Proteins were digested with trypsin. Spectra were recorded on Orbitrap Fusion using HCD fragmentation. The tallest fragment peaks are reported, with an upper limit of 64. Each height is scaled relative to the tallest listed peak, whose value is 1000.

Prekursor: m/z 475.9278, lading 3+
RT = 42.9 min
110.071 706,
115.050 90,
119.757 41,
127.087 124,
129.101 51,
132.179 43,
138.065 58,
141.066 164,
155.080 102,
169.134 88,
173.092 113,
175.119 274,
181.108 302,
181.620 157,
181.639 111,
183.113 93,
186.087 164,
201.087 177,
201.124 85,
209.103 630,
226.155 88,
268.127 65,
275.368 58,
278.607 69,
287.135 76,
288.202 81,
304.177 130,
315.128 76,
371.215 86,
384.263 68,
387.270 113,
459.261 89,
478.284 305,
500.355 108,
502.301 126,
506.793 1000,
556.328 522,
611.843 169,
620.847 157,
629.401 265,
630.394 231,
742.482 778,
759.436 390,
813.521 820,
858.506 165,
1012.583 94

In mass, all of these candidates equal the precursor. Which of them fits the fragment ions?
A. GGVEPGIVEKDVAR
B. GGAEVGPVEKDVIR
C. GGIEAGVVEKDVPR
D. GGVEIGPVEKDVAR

Option B. Counting the matched b and y ions gives 2 for A, 15 for B, 2 for C and 2 for D.

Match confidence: firm
Interpreted peaks: 115.050 b2, 127.087 GP-CO internal, 155.080 GP internal, 173.092 AE-CO internal, 175.119 y1, 186.087 b3, 201.087 AE internal, 287.135 a4, 288.202 y2, 315.128 b4, 371.215 y6-H2O++, 387.270 y3, 478.284 y8++, 502.301 y4, 506.793 y9++, 556.328 y10++, 611.843 y11-H2O++, 620.847 y11++, 630.394 y5, 759.436 y6, 858.506 y7, 1012.583 y9